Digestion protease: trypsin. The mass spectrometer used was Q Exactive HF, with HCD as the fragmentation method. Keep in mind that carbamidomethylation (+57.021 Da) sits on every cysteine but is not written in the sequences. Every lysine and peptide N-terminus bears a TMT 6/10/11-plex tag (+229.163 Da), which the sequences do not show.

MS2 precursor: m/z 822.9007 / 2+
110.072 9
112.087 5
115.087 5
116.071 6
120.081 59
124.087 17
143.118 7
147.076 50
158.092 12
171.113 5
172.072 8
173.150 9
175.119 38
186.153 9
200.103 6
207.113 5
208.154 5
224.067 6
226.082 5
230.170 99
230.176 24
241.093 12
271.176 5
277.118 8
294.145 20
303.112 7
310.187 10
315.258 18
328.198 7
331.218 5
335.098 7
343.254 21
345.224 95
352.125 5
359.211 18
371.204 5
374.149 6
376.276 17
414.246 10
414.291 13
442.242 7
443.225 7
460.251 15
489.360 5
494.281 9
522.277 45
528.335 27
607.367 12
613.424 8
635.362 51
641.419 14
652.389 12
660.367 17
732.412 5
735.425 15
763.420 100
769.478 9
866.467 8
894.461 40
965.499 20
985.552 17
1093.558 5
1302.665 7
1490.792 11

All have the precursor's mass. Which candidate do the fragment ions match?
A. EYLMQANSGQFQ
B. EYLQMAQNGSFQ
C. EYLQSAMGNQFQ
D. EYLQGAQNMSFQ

Pick B, EYLQMAQNGSFQ. Number of matched b and y ions: 7 for A, 9 for B, 6 for C and 6 for D.

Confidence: near certain
Peak labels:
immonium F 120.081
y_1 147.076
whole tag 230.170
y_2-NH3 277.118
y_2 294.145
a_1 331.218
b_1 359.211
a_2 494.281
b_2 522.277
a_3 607.367
b_3 635.362
a_4 735.425
b_4 763.420
a_5 866.467
b_5 894.461
b_6 965.499
b_7 1093.558
Probable co-eluting peptide: IANLQTDLSDGLR (2+), giving y_1 175.119, y_3 345.224, b_2 414.291, y_4 460.251, b_3 528.335, b_4 641.419, y_6 660.367, b_5 769.478, b_7 985.552, y_12 1302.665